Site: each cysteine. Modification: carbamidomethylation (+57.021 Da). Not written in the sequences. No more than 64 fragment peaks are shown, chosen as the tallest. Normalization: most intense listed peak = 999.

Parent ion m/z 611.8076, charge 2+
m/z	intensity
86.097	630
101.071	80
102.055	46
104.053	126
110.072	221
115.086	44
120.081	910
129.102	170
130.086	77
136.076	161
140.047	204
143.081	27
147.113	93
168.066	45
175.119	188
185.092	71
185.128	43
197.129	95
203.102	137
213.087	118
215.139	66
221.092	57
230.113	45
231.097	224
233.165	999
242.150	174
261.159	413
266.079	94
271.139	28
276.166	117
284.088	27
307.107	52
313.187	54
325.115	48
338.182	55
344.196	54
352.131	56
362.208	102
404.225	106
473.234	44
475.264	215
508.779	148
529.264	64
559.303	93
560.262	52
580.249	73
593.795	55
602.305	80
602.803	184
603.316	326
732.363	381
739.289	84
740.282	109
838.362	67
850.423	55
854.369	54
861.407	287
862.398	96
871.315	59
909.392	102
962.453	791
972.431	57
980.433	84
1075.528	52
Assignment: FLTEEQAQTR
Certainty: confident
PTMs: none; Molecular formula: C52H83N15O19; Precursor mass error: +1.4 ppm; Explained intensity: 68%; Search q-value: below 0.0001; From protein: PX domain-containing protein (NEMVEDRAFT_v1g247042, A7SS20); Measured neutral mass: 1221.601 Da
Ion assignments:
86.097	630	imm. L/I
101.071	80	imm. Q
102.055	46	imm. E
104.053	126	?
110.072	221	?
115.086	44	?
120.081	910	imm. F
129.102	170	?
130.086	77	?
136.076	161	?
140.047	204	?
143.081	27	?
147.113	93	?
168.066	45	?
175.119	188	y1
185.092	71	?
185.128	43	?
197.129	95	LT-H2O internal
203.102	137	TE-CO internal
213.087	118	TE-H2O internal
215.139	66	LT internal
221.092	57	?
230.113	45	QT internal
231.097	224	TE internal
233.165	999	a2
242.150	174	?
261.159	413	b2
266.079	94	?
271.139	28	?
276.166	117	y2
284.088	27	?
307.107	52	?
313.187	54	?
325.115	48	?
338.182	55	?
344.196	54	b3-H2O
352.131	56	?
362.208	102	b3
404.225	106	y3
473.234	44	b4-H2O
475.264	215	y4
508.779	148	?
529.264	64	y9-H2O^2
559.303	93	?
560.262	52	?
580.249	73	?
593.795	55	?
602.305	80	?
602.803	184	p-H2O^2
603.316	326	y5
732.363	381	y6
739.289	84	?
740.282	109	?
838.362	67	?
850.423	55	?
854.369	54	?
861.407	287	y7
862.398	96	?
871.315	59	?
909.392	102	?
962.453	791	y8
972.431	57	?
980.433	84	?
1075.528	52	y9

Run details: Sampled organism(s): Nematostella vectensis. The peptides come from proteins digested with trypsin. Mass spectrometer: Q Exactive. Fragmentation method: HCD.